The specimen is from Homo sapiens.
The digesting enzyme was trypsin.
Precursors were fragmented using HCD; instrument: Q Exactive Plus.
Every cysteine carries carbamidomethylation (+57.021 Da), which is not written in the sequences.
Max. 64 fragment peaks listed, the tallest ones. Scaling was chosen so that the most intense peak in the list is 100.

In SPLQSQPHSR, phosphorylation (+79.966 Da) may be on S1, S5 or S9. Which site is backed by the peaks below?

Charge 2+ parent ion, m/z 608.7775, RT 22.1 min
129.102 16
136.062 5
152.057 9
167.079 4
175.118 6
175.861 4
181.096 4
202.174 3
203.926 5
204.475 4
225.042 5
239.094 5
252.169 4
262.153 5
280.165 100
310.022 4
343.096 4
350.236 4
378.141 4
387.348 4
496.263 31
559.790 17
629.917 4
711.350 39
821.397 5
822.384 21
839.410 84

S1, not S5, is consistent with b3 at 378.141, y6 at 711.350 and y7 at 839.410. On the basis of y4 at 496.263, y6 at 711.350 and y7 at 839.410, the site that fits is S1, not S9. The position is S1, as in S(+79.97)PLQSQPHSR.

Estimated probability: 0.99
Labelled peaks: b2-98 at 167.08 | y1 at 175.12 | y2 at 262.15 | b3-98 at 280.17 | b3 at 378.14 | y4 at 496.26 | prec-98^2 at 559.79 | y6 at 711.35 | y7-18 at 821.40 | y7-17 at 822.38 | y7 at 839.41